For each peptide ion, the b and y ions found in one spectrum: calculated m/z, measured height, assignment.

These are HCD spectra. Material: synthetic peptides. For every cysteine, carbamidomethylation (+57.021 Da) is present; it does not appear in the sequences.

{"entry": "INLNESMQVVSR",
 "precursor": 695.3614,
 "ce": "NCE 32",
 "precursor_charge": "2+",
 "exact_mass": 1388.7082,
 "peak_mz": [175.119, 228.134, 262.151, 341.218, 361.219, 455.261, 460.288, 581.798, 584.304, 588.346, 719.387, 806.419, 935.461, 1049.504, 1162.589, 1276.631],
 "rel_int": [140, 999, 220, 90, 220, 30, 150, 10, 30, 220, 270, 709, 460, 819, 519, 110],
 "ion": ["y1", "b2", "y2", "b3", "y3", "b4", "y4", "y10++", "b5", "y5", "y6", "y7", "y8", "y9", "y10", "y11"]}

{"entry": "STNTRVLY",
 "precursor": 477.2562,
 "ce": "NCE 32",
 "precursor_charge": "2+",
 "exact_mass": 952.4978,
 "peak_mz": [182.081, 189.087, 280.643, 295.165, 550.335, 560.279, 651.382, 659.347, 765.425, 772.431, 866.473],
 "rel_int": [350, 220, 70, 70, 90, 270, 270, 280, 999, 200, 50],
 "ion": ["y1", "b2", "b5++", "y2", "y4", "b5", "y5", "b6", "y6", "b7", "y7"]}

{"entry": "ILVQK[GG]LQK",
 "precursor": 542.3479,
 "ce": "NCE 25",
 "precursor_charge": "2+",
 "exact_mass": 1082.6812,
 "peak_mz": [147.113, 227.175, 275.171, 326.244, 379.730, 388.255, 429.264, 454.302, 485.806, 630.393, 696.440, 758.452, 809.524, 857.520, 937.583, 970.604],
 "rel_int": [150, 609, 70, 90, 20, 50, 400, 30, 210, 160, 40, 430, 80, 999, 140, 160],
 "ion": ["y1", "b2", "y2", "b3", "y5++", "y3", "y6++", "b4", "y7++", "y4", "b5", "y5", "b6", "y6", "b7", "y7"]}

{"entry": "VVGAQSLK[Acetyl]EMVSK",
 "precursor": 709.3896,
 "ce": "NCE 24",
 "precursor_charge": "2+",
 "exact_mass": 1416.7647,
 "peak_mz": [147.113, 199.144, 234.145, 256.166, 327.203, 333.213, 455.261, 464.254, 542.293, 546.292, 581.810, 593.296, 610.321, 655.377, 659.855, 763.402, 825.483, 876.486, 954.525, 963.518, 1085.566, 1091.577, 1162.614, 1184.634, 1219.635, 1271.666, 1318.703],
 "rel_int": [50, 340, 260, 180, 170, 100, 140, 100, 30, 130, 50, 170, 260, 40, 290, 300, 50, 180, 60, 599, 80, 410, 90, 80, 999, 10, 20],
 "ion": ["y1", "b2", "y2", "b3", "b4", "y3", "b5", "y4", "b6", "y9++", "y10++", "y5", "y11++", "b7", "y12++", "y6", "b8", "y7", "b9", "y8", "b10", "y9", "y10", "b11", "y11", "b12", "y12"]}